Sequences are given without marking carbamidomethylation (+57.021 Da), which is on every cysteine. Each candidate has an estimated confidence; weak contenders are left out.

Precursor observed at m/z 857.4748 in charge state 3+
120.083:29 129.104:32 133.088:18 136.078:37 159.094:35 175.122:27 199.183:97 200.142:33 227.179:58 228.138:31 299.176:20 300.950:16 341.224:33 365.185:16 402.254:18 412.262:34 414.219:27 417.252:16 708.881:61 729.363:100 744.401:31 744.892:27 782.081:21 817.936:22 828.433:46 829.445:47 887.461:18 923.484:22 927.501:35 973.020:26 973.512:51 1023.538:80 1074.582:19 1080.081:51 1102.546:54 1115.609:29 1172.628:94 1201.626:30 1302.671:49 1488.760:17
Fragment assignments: imm F (120.083), imm Y (136.078), y1 (175.122), a2 (199.183), b2 (227.179), INA internal (299.176), b3 (341.224), b4 (412.262), y20^3 (782.081), y15^2 (923.484), y16^2 (973.020), y17^2 (1023.538), y18^2 (1080.081), y19^2 (1115.609), y20^2 (1172.628)
Assignment: IINALTVENHRPLVSIFEEGYR
Match confidence: probable, 90%
Modifications: none | Elemental formula: C116H184N32O34 | Backbone bonds with an ion: 7 of 21 | Species: Brochothrix thermosphacta | Precursor neutral mass: 2569.403 Da | Order taken from the database: E8-Y21
Another precursor seems to contribute: NLWTVEQEEAVIER/2 at m/z 858.45, with b2 (228.138), b3 (414.219), y3 (417.252), y8 (973.512), y10 (1201.626), y11 (1302.671), y12 (1488.760)

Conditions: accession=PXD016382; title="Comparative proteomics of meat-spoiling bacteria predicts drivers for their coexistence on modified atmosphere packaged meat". The sample: material: bacterial cells; medium: meat simulation medium; time: exponential growth phase. The proteins underwent trypsin digestion. Measured on Q Exactive HF-X (HCD).